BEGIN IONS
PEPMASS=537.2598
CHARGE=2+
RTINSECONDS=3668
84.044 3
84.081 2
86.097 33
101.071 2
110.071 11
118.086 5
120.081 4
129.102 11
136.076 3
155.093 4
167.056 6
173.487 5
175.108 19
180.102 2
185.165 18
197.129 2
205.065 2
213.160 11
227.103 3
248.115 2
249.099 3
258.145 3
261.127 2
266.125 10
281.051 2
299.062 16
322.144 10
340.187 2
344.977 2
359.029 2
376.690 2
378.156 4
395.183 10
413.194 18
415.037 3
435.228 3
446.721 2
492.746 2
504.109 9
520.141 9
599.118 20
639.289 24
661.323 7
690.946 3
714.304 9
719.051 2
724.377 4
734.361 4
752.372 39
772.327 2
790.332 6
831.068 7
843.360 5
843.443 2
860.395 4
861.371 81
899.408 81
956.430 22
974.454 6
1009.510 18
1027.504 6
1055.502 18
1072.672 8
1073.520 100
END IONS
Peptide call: HQFPELM(+15.99)GV
Probability correct: 0.99
Elemental formula: C48H72N12O14S
Monoisotopic mass: 1072.5012 Da
Precursor error: +3.6 ppm
Bond coverage: 6 of 8
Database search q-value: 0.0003
Protein match: Suppressor of tumorigenicity 7 protein (ST7, Q9NRC1)
Position in protein: 534-542
Protein's organism: Homo sapiens
Neutral mass: 1072.505 Da
Labelled peaks: 118.086 y1 | 175.108 y2 | 322.144 y3 | 435.228 y4 | 661.323 y6 | 266.125 b2 | 413.194 b3 | 639.289 b5 | 752.372 b6 | 376.690 b6^2 | 899.408 b7 | 956.430 b8 | 258.145 y3-CH4SO | 248.115 b2-H2O | 249.099 b2-NH3 | 395.183 b3-H2O | 734.361 b6-H2O | 724.377 a6 | 205.065 internal M(+15.99)G | 227.103 internal PE | 261.127 internal LM(+15.99) | 340.187 internal PEL | 84.044 imm E-H2O | 86.097 imm L/I | 101.071 imm Q | 110.071 imm H | 120.081 imm F

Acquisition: organism=Homo sapiens. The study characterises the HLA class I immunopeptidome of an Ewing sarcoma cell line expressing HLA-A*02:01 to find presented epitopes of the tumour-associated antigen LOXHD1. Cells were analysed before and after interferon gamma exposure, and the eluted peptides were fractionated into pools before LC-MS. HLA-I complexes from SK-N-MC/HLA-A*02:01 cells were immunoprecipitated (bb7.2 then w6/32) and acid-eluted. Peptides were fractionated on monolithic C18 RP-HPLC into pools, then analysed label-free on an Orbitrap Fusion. Sample conditions: run type: fraction series; strain: SK-N-MC expressing HLA-A*02:01; material: cells; health: Ewing sarcoma; treatment: untreated; extract: HLA class I peptides (bb7.2 immunoprecipitation); fraction: 6. The experiment did not involve protease digestion of the sample. Run on Orbitrap Fusion.